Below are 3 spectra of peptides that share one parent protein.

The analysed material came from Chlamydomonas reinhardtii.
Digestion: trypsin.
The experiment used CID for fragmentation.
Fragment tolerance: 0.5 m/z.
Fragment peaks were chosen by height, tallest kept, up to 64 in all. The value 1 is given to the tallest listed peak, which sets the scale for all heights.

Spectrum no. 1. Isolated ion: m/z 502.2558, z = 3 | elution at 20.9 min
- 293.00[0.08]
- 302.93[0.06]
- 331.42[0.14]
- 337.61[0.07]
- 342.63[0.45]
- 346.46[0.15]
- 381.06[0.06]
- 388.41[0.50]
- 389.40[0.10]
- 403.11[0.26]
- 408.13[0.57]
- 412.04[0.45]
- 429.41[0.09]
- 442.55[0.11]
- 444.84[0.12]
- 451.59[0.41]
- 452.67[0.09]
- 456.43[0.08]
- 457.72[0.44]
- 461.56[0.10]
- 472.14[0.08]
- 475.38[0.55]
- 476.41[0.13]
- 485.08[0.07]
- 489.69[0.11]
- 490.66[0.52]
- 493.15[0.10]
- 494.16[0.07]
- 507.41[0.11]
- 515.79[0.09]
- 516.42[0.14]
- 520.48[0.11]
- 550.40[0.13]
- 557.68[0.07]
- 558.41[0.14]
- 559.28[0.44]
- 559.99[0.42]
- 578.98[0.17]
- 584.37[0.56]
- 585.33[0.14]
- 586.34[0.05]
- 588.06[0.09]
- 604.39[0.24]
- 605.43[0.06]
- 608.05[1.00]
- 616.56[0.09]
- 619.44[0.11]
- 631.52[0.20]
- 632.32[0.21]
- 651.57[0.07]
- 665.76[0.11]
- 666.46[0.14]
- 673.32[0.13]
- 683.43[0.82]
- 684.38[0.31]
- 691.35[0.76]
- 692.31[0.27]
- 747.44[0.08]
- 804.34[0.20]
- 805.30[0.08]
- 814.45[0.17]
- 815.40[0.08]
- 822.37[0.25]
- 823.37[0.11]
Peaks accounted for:
| m/z | ion |
|---|---|
| 388.41 | y_4 |
| 475.38 | y_5 |
| 604.39 | y_6 |
| 302.93 | y_6^2 |
| 691.35 | y_7 |
| 346.46 | y_7^2 |
| 822.37 | y_8 |
| 412.04 | y_8^2 |
| 461.56 | y_9^2 |
| 456.43 | b_4 |
| 584.37 | b_5 |
| 683.43 | b_6 |
| 814.45 | b_7 |
| 408.13 | b_7^2 |
| 451.59 | b_8^2 |
| 515.79 | b_9^2 |
| 559.28 | b_10^2 |
| 588.06 | b_11^2 |
| 578.98 | b_11-18^2 |
| 616.56 | b_12^2 or y_12-18^2 |
| 389.40 | y_4+i |
| 476.41 | y_5+i |
| 585.33 | b_5+i |
| 605.43 | y_6+i |
| 684.38 | b_6+i |
| 692.31 | y_7+i |
| 815.40 | b_7+i |
| 823.37 | y_8+i |
Matches:
* RVAEQVMSESGGVR (99%)

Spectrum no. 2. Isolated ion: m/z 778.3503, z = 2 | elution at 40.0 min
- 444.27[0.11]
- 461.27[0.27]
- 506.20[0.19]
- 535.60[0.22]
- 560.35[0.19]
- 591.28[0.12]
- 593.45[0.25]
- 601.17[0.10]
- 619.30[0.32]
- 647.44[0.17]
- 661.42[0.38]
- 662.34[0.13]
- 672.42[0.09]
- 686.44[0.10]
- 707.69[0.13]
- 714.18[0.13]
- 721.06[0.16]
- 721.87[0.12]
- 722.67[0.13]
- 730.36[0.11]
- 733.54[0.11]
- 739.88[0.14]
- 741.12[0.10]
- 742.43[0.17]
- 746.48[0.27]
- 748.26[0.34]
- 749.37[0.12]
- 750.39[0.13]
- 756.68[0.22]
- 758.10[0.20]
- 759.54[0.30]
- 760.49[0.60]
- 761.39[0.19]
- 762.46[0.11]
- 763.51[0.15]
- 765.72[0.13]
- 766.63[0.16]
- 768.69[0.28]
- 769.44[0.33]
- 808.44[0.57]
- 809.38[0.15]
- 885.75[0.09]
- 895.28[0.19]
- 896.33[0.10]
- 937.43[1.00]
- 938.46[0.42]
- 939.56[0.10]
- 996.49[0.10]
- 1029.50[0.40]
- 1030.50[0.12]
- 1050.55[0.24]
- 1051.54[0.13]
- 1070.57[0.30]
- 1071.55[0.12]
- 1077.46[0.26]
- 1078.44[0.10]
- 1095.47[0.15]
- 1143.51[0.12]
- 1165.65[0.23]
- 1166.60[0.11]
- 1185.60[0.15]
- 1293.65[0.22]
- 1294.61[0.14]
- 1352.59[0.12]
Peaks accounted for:
| m/z | ion |
|---|---|
| 461.27 | y_4 |
| 560.35 | y_5 |
| 661.42 | y_6 |
| 808.44 | y_7 |
| 937.43 | y_8 |
| 1050.55 | y_9 |
| 1165.65 | y_10 |
| 1293.65 | y_11 |
| 647.44 | y_11^2 |
| 721.06 | y_12^2 |
| 506.20 | b_4 |
| 619.30 | b_5 |
| 748.26 | b_6 |
| 895.28 | b_7 |
| 996.49 | b_8 |
| 1095.47 | b_9 |
| 1352.59 | b_11 |
| 444.27 | y_4-17 |
| 601.17 | b_5-18 |
| 730.36 | b_6-18 |
| 1077.46 | b_9-18 |
| 591.28 | a_5 |
| 769.44 | prec-18^2 |
| 662.34 | y_6+i |
| 749.37 | b_6+i |
| 809.38 | y_7+i |
| 896.33 | b_7+i |
| 938.46 | y_8+i |
| 1051.54 | y_9+i |
| 1166.60 | y_10+i |
| 1294.61 | y_11+i |
Matches:
* DM[+15.9949]QDIEFTVQEGK (99%)

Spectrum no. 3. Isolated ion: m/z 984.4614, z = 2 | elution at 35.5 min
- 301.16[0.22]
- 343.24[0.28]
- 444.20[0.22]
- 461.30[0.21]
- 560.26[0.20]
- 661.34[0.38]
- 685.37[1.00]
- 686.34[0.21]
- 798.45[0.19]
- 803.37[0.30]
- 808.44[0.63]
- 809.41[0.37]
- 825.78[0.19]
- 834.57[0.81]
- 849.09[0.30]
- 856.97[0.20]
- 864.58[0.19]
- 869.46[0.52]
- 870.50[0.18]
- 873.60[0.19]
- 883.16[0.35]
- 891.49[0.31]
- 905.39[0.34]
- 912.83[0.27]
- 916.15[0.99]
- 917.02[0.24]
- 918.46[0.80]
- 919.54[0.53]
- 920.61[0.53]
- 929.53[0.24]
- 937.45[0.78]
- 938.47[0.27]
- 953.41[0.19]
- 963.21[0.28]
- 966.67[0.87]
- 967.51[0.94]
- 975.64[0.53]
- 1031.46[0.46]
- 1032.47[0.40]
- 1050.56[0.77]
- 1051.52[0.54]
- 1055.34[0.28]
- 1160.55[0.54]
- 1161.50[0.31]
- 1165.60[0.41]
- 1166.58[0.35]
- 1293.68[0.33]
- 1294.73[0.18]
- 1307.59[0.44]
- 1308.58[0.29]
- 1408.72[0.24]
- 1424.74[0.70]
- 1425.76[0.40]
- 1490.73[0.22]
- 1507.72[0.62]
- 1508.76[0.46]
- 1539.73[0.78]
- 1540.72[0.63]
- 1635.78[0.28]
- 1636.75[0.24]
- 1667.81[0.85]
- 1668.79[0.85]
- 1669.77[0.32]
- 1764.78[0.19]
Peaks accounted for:
| m/z | ion |
|---|---|
| 461.30 | y_4 |
| 560.26 | y_5 |
| 661.34 | y_6 |
| 808.44 | y_7 |
| 937.45 | y_8 |
| 1050.56 | y_9 |
| 1165.60 | y_10 |
| 1293.68 | y_11 |
| 1424.74 | y_12 |
| 1539.73 | y_13 |
| 1667.81 | y_14 |
| 834.57 | y_14^2 |
| 916.15 | y_15^2 |
| 301.16 | b_2 |
| 803.37 | b_6 |
| 918.46 | b_7 |
| 1031.46 | b_8 |
| 1160.55 | b_9 |
| 1307.59 | b_10 |
| 1408.72 | b_11 |
| 1507.72 | b_12 |
| 1635.78 | b_13 |
| 1764.78 | b_14 |
| 883.16 | b_14^2 |
| 444.20 | y_4-17 |
| 1490.73 | b_12-17 |
| 975.64 | prec-18^2 |
| 809.41 | y_7+i |
| 919.54 | b_7+i |
| 938.47 | y_8+i |
| 1051.52 | y_9+i |
| 1161.50 | b_9+i |
| 1166.58 | y_10+i |
| 1294.73 | y_11+i |
| 1308.58 | b_10+i |
| 1425.76 | y_12+i |
| 1508.76 | b_12+i |
| 1540.72 | y_13+i |
| 1636.75 | b_13+i |
| 1668.79 | y_14+i |
Matches:
* HYKDMQDIEFTVQEGK (99%)

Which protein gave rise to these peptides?
pyruvate, phosphate dikinase (CHLRE_17g734548v5, A0A2K3CR97).

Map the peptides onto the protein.
HYKDMQDIEFTVQEGK (397-412), DMQDIEFTVQEGK (400-412), RVAEQVMSESGGVR (807-820).

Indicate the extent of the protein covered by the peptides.
That is 30 of 967 residues, so 3%.